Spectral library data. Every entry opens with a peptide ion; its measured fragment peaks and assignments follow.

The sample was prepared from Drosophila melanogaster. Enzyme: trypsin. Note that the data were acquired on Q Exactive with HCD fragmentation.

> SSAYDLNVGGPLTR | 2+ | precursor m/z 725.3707
101.071: 16;
102.055: 14;
110.071: 61;
116.071: 21;
120.081: 59;
129.066: 11;
129.102: 82;
130.065: 14;
130.086: 15;
136.075: 75 = imm(Y);
143.081: 21;
143.117: 13;
147.076: 12 = a2;
147.112: 24;
157.060: 32 = b2-H2O;
158.092: 11 = y1-NH3;
159.091: 89;
159.111: 17;
161.091: 17;
170.060: 10;
171.112: 15;
173.128: 11;
175.071: 12 = b2;
175.119: 39 = y1;
185.091: 11;
187.107: 12;
189.087: 15;
201.123: 50;
207.112: 14;
216.099: 11;
226.118: 18;
228.097: 51 = b3-H2O;
229.118: 23;
244.092: 19;
246.108: 19 = b3;
257.139: 46;
261.160: 10;
276.167: 15 = y2;
285.133: 94;
316.125: 12;
350.134: 20 = internal AYD;
380.207: 62;
398.218: 36;
486.304: 10 = y4;
543.328: 17 = y5;
561.281: 19;
590.314: 11;
593.340: 16;
600.345: 100 = y6;
613.328: 10;
614.333: 11;
699.415: 36 = y7;
813.456: 59 = y8;
817.294: 25;
862.387: 15;
863.388: 22;
879.432: 16;
926.540: 32 = y9;
964.358: 18;
976.474: 14;
1041.567: 44 = y10;
1065.494: 15;
1180.515: 14;
1204.630: 16 = y11
Estimated probability: 99%

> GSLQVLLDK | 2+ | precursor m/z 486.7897
101.071: 33 = imm(Q);
102.055: 12;
104.053: 10;
110.071: 34;
117.066: 27 = a2;
120.081: 89;
129.102: 75 = y1-H2O;
130.086: 37 = y1-NH3;
131.118: 22;
136.076: 57;
143.081: 11;
143.118: 18;
145.060: 24 = b2;
147.113: 72 = y1;
155.081: 12;
155.117: 12;
157.133: 11;
159.091: 40;
171.112: 10;
173.128: 82;
175.119: 47;
183.113: 18;
185.164: 24;
197.128: 15;
199.180: 45;
200.139: 23;
201.123: 44;
212.139: 15;
213.160: 35;
219.149: 10;
225.122: 13;
226.118: 14;
227.175: 21;
228.134: 28;
229.118: 10;
231.170: 10;
233.165: 16;
240.134: 47 = b3-H2O;
242.149: 55;
244.107: 23;
244.129: 16 = y2-H2O;
249.159: 20;
256.165: 24;
258.144: 13 = b3;
261.134: 12;
262.139: 100 = y2;
275.171: 11;
288.202: 11;
323.207: 12;
324.188: 12;
341.218: 31 = internal LQV;
342.200: 14 = internal LLD;
349.215: 20 = y6-H2O 2+;
375.223: 67 = y3;
519.250: 23;
546.292: 11;
587.376: 84 = y5;
627.381: 14;
659.376: 14;
697.426: 15 = y6-H2O;
698.412: 90 = y6-NH3;
715.435: 49 = y6;
774.427: 28;
828.520: 16 = y7
Estimated probability: 99%

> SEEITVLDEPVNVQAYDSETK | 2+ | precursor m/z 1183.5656
102.055: 5 = imm(E);
173.128: 8 = internal TV-CO;
189.086: 16 = a2;
197.128: 15 = internal PV;
199.071: 6 = b2-H2O;
201.123: 13 = internal TV;
215.138: 13 = internal IT;
217.081: 56 = b2;
243.133: 6 = internal EI;
248.160: 14 = y2;
259.092: 11 = internal EE;
296.196: 8 = internal ITV-H2O;
308.159: 11 = internal EPV-H2O;
311.170: 12 = internal PVN;
314.206: 6 = internal ITV;
318.127: 5 = a3;
326.170: 18 = internal EPV;
328.113: 10 = b3-H2O;
344.180: 6 = internal EIT;
346.123: 100 = b3;
399.186: 8;
410.238: 8 = internal PVNV;
412.134: 7;
413.206: 8;
425.238: 8;
429.160: 15;
429.232: 5 = internal TVLD;
431.213: 9 = a4;
441.197: 10 = b4-H2O;
447.170: 9;
455.213: 5 = internal LDEP;
459.207: 23 = b4;
464.234: 21 = y4;
510.215: 6;
521.269: 7;
524.234: 13;
528.229: 35;
538.300: 6 = internal PVNVQ;
542.244: 36 = b5-H2O;
546.239: 7;
558.275: 5;
560.255: 20 = b5;
579.261: 20 = y5;
596.294: 5;
609.340: 5;
613.319: 6;
623.303: 11;
641.312: 36 = b6-H2O;
659.323: 12 = b6;
742.323: 25 = y6;
754.398: 6 = b7-H2O;
772.408: 6 = b7;
813.360: 33 = y7;
887.424: 8;
923.407: 5 = y8-H2O;
924.394: 13 = y8-NH3;
941.417: 23 = y8;
1040.487: 12 = y9;
1154.529: 19 = y10;
1350.650: 61 = y12;
1461.680: 6 = y13-H2O;
1479.693: 16 = y13;
1594.722: 22 = y14;
1707.804: 23 = y15
Estimated probability: 99%

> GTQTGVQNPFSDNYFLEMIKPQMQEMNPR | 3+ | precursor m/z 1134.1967
101.071: 23 = imm(Q);
120.081: 9 = imm(F);
129.102: 17;
136.076: 5 = imm(Y);
141.066: 13 = b2-H2O;
159.077: 7 = b2;
175.119: 4 = y1;
185.092: 5;
212.103: 9 = internal NP;
213.087: 5;
217.134: 5;
228.134: 5 = internal VQ;
230.113: 11 = internal TQ;
243.109: 8 = internal QN;
258.144: 5 = internal TGV;
269.124: 16 = b3-H2O;
272.171: 14 = y2;
287.134: 9 = b3;
323.172: 5;
341.182: 10;
369.178: 7;
370.170: 6 = b4-H2O;
386.207: 11;
388.182: 9 = b4;
398.204: 4;
409.183: 5;
427.194: 12 = b5-H2O;
445.202: 6 = b5;
447.186: 7 = internal PFSD;
500.248: 4;
508.252: 8;
509.237: 7;
516.280: 4 = a6;
517.255: 8 = y4;
526.261: 21 = b6-H2O;
527.258: 7;
544.275: 9 = b6;
561.227: 5 = internal PFSDN;
629.804: 8 = y10 2+;
646.298: 5 = y5;
654.324: 7 = b7-H2O;
724.290: 7 = internal PFSDNY;
774.351: 6 = y6;
905.396: 6 = y7;
949.367: 5;
1085.020: 7 = y17 2+;
1085.517: 11 = y17 2+ 13C;
1113.486: 9 = y9-NH3;
1130.507: 100 = y9;
1143.031: 4;
1186.049: 8 = y19 2+;
1258.601: 33 = y10;
1260.071: 6;
1299.608: 4 = y21-NH3 2+;
1308.115: 37 = y21 2+;
1365.136: 11 = y22 2+;
1371.689: 11 = y11;
1420.647: 9 = y23-NH3 2+;
1429.161: 5 = y23 2+;
1502.730: 11 = y12;
1507.702: 7;
1631.774: 9 = y13;
1744.848: 5 = y14;
1891.957: 5
Estimated probability: 99%

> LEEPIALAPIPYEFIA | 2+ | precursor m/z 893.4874
101.071: 6;
102.055: 11 = imm(E);
110.072: 17;
113.060: 7;
117.091: 6;
120.081: 100 = imm(F);
124.081: 7;
129.103: 16;
131.070: 20;
133.061: 21;
133.086: 71;
136.076: 29 = imm(Y);
159.091: 7;
167.056: 7;
175.119: 12;
177.113: 27;
183.149: 35;
185.129: 15 = y2-H2O;
197.129: 7;
201.123: 16;
203.139: 14 = y2;
211.144: 22;
215.139: 15 = a2;
217.134: 10;
230.077: 11;
233.129: 26;
233.165: 12;
239.095: 14;
243.133: 18 = b2;
261.123: 41;
261.157: 6;
282.181: 33 = internal PIA;
299.062: 15;
355.070: 31;
359.027: 10;
367.270: 7;
372.176: 14 = b3;
390.165: 78 = internal PYE;
393.212: 13;
395.265: 26 = internal PIAL;
429.160: 14;
443.211: 5;
466.302: 21 = internal PIALA;
469.228: 6 = b4;
509.238: 16;
524.308: 6;
537.233: 48 = internal PYEF;
582.311: 7 = b5;
600.305: 6 = internal PIPYE;
622.325: 7;
650.316: 22 = internal PYEFI;
653.350: 20 = b6;
660.329: 6;
671.336: 7;
724.383: 6;
739.361: 24 = y6;
766.435: 13 = b7;
818.402: 7;
829.534: 7;
837.469: 14 = b8;
942.609: 12;
990.503: 6;
1047.601: 11 = b10;
1484.841: 6
Estimated probability: 99%